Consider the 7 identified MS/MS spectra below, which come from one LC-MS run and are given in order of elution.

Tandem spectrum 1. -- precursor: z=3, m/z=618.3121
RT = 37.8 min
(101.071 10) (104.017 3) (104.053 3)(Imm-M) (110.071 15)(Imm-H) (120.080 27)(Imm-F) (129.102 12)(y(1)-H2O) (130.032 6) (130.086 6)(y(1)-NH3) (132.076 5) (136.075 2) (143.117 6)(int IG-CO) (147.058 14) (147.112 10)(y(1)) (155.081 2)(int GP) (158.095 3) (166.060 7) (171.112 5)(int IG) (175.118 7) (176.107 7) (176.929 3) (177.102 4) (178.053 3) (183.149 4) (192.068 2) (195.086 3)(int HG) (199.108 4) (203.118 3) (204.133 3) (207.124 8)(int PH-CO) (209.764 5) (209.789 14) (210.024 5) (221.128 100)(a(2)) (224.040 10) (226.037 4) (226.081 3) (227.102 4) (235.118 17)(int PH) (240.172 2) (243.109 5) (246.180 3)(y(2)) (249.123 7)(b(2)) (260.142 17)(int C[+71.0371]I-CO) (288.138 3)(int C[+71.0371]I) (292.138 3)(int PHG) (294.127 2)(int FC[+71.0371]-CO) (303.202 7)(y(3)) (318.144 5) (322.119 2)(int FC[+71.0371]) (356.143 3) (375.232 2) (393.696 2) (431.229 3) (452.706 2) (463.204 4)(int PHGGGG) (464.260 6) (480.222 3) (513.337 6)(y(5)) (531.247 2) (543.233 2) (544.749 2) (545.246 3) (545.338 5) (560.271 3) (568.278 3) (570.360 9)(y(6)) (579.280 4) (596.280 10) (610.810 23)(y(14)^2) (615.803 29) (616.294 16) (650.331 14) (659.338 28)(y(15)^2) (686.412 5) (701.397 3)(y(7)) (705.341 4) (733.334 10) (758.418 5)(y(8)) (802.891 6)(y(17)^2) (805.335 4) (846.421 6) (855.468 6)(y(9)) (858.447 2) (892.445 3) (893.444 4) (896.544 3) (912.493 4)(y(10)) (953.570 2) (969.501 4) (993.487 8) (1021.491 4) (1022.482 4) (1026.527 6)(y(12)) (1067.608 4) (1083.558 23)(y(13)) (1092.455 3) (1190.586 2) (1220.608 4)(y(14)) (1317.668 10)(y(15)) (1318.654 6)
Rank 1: TFC[+71.0371]IPHGGGGPGMGPIGVK, probable
From protein: Glycine cleavage system P protein (Gldc, A0ABM2XKP7); Location: 757-775

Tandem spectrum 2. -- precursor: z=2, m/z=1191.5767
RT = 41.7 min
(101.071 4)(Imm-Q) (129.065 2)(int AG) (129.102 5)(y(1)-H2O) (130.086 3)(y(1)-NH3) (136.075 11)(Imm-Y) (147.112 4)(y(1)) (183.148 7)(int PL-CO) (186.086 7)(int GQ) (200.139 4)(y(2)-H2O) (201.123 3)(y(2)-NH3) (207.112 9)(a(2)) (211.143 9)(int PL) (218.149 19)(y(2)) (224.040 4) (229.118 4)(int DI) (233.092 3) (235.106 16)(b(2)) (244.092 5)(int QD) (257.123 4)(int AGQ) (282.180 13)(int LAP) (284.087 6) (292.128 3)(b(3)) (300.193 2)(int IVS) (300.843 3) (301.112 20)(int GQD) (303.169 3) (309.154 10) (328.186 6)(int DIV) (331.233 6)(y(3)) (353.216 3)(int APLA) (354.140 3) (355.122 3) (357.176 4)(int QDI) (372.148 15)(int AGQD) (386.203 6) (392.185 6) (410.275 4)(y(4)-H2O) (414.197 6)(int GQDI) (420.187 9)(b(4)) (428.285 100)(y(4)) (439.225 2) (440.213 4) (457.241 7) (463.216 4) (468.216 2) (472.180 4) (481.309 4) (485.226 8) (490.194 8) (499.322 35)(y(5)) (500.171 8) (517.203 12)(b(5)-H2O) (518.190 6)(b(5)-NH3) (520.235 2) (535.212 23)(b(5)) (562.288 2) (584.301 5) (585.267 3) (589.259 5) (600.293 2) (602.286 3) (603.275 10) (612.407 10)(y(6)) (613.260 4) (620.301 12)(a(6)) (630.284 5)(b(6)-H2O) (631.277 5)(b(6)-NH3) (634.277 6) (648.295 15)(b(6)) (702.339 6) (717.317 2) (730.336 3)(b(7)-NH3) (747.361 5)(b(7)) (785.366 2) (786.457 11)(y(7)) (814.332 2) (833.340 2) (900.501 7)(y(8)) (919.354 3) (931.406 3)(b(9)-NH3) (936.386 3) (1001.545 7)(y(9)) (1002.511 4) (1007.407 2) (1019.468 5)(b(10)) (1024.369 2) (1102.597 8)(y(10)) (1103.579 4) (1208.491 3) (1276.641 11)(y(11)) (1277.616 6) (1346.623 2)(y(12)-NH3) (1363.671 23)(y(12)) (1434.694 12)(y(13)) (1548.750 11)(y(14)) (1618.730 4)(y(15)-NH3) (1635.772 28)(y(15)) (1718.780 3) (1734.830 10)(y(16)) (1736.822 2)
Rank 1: YAGQDIVSNASC[+71.0371]TTNC[+71.0371]LAPLAK, probable

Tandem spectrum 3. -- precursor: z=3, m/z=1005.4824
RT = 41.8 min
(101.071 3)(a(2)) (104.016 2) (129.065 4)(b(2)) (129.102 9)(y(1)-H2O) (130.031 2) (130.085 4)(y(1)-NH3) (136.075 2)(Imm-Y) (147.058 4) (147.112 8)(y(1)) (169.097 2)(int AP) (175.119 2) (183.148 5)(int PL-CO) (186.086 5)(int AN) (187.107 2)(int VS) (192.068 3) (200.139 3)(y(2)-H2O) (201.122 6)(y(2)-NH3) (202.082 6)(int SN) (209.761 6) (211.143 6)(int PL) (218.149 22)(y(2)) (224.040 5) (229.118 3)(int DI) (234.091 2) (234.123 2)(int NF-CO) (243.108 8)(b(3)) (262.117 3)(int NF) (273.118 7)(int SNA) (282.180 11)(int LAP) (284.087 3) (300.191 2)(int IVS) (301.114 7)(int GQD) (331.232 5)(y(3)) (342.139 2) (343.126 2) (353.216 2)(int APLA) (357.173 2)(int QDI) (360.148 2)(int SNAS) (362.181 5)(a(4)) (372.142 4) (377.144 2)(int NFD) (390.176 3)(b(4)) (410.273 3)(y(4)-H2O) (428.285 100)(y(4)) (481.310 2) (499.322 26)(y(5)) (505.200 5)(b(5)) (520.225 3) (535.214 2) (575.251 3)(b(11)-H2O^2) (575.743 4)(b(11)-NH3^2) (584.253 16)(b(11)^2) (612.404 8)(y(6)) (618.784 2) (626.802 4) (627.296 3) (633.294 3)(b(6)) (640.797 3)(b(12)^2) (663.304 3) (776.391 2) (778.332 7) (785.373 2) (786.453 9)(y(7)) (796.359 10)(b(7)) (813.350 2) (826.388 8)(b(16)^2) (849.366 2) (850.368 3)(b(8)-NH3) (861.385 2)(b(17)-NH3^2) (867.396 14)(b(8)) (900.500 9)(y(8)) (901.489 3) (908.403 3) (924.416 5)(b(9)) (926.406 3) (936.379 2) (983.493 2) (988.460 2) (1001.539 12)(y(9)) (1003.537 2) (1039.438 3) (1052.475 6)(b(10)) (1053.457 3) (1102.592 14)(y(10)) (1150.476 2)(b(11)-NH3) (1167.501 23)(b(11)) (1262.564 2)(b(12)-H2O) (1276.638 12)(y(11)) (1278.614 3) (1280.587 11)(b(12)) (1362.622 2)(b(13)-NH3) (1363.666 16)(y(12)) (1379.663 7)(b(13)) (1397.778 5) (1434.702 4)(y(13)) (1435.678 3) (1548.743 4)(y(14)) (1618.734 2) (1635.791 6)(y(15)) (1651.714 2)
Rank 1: GANFDKYAGQDIVSNASC[+71.0371]TTNC[+71.0371]LAPLAK, probable

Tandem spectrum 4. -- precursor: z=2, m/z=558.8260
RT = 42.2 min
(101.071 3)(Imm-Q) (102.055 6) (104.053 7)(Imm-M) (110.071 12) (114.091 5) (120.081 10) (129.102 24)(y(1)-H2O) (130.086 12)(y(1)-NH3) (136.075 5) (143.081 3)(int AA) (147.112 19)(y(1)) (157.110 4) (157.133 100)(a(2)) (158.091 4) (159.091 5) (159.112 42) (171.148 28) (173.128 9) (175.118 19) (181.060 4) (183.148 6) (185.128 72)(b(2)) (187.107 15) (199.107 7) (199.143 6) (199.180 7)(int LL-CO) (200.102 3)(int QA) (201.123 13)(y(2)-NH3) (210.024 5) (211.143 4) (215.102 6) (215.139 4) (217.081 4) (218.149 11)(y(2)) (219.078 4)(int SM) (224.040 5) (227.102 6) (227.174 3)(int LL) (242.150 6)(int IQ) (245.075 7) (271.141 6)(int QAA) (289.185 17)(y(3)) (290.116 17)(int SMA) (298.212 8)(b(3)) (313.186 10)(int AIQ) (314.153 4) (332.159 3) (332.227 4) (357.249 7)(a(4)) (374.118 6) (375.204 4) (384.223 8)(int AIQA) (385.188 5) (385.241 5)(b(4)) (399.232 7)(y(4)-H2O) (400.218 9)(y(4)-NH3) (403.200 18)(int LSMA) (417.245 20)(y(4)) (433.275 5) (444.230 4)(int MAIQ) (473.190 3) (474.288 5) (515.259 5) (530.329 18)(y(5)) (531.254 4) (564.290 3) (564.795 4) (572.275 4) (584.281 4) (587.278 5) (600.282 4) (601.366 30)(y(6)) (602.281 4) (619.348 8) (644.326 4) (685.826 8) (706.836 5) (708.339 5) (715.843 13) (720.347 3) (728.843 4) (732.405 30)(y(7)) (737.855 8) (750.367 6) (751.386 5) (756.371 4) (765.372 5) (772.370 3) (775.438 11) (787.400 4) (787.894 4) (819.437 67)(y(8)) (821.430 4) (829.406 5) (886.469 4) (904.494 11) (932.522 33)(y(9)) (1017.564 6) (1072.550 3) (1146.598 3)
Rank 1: ALLSMAIQAAK, confident
Share of listed intensity explained: 58%; Backbone bonds with an ion: 9 of 10; Stretches of unproven order: A1-L2

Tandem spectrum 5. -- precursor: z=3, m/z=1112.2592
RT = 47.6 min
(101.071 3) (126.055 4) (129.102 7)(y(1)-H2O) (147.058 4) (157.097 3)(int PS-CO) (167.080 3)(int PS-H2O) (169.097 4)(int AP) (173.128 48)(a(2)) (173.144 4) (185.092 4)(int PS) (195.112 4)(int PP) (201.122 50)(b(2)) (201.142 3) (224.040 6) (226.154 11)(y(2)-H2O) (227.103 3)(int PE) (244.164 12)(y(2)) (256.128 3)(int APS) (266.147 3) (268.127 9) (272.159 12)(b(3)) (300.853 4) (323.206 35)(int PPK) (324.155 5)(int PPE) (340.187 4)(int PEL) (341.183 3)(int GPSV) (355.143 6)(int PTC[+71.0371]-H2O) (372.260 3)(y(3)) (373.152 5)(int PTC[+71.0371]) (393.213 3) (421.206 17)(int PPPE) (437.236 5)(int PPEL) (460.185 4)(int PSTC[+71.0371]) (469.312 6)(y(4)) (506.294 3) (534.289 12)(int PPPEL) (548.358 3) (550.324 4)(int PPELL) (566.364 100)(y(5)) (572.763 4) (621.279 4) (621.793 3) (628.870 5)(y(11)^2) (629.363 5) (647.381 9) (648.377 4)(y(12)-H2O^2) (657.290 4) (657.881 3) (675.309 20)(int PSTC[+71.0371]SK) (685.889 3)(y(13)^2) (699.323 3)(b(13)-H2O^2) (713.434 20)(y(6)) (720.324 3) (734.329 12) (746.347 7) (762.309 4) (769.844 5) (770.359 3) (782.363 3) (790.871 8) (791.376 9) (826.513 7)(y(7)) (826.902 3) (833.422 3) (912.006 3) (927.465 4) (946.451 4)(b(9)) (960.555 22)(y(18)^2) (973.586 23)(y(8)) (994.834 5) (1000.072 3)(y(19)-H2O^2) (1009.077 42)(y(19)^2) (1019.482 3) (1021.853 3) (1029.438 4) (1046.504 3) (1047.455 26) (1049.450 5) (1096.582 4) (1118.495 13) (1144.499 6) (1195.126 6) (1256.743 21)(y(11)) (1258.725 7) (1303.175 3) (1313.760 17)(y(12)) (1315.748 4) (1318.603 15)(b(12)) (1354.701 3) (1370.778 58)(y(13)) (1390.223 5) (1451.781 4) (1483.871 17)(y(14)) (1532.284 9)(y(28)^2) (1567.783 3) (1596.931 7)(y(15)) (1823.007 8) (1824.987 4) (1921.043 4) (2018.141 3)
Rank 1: TVAPSTC[+71.0371]SKPTC[+71.0371]PPPELLGGPSVFIFPPKPK, probable

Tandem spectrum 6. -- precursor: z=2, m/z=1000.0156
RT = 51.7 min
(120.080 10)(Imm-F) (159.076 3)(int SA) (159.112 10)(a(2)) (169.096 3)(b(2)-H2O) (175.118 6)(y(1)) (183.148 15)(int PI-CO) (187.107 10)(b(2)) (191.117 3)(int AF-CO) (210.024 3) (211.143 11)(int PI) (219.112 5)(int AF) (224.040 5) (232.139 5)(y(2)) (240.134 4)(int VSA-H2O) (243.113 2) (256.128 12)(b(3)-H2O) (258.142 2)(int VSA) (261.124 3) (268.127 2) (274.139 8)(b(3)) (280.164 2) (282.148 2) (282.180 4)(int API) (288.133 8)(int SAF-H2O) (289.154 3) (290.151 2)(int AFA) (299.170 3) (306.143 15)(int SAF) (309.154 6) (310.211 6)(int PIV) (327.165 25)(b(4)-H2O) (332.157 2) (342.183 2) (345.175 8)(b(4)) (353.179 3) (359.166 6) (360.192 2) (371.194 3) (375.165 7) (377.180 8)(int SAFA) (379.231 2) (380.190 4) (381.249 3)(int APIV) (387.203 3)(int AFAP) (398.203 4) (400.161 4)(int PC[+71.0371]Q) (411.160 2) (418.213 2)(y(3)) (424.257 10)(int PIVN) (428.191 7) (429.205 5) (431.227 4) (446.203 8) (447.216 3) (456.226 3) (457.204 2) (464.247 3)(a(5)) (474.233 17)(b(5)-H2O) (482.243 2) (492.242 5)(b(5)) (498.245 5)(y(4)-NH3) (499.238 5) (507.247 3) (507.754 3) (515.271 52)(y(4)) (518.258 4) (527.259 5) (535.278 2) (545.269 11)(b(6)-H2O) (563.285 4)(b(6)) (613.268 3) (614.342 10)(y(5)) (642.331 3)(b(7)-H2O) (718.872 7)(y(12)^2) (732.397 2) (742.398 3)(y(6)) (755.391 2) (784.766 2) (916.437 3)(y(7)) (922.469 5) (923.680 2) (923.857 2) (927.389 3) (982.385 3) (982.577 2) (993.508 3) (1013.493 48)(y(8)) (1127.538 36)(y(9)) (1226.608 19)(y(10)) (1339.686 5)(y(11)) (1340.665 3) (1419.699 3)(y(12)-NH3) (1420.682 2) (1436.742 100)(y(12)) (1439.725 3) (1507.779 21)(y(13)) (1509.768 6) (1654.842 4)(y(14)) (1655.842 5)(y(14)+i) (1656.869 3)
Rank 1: SVSAFAPIVNPC[+71.0371]QVPWGR, probable

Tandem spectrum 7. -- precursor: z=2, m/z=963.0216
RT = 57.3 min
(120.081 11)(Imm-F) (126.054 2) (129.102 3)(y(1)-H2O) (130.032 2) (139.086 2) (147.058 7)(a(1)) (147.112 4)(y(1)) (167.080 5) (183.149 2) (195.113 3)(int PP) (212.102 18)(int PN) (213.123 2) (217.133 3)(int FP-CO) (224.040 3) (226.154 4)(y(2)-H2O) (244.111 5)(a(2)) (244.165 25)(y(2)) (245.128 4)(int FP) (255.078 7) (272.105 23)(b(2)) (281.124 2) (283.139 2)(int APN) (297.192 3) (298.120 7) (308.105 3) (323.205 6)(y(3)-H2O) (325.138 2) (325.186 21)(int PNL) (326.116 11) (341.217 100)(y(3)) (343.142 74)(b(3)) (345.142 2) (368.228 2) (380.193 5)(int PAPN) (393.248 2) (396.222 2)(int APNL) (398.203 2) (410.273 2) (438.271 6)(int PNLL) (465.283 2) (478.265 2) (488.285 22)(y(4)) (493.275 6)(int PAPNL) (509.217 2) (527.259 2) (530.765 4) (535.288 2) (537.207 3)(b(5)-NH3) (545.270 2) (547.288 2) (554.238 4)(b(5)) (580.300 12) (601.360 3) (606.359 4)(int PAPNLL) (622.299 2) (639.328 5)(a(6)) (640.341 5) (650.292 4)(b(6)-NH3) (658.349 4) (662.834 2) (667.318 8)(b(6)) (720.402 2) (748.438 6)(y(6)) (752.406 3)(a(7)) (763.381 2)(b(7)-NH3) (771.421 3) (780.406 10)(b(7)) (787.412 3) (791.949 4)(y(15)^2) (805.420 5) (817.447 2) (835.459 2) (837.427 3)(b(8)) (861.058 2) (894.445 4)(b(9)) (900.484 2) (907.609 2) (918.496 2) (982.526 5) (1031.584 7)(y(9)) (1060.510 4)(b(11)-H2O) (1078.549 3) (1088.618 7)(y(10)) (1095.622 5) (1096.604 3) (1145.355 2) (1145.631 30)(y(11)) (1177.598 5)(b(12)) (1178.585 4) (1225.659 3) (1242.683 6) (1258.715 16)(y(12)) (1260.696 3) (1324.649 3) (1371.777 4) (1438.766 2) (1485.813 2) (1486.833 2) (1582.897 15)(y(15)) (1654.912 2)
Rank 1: C[+71.0371]PAPNLLGGPSVFIFPPK, probable

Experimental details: Peptides were generated by digestion with trypsin. Which instrument? Q Exactive HF.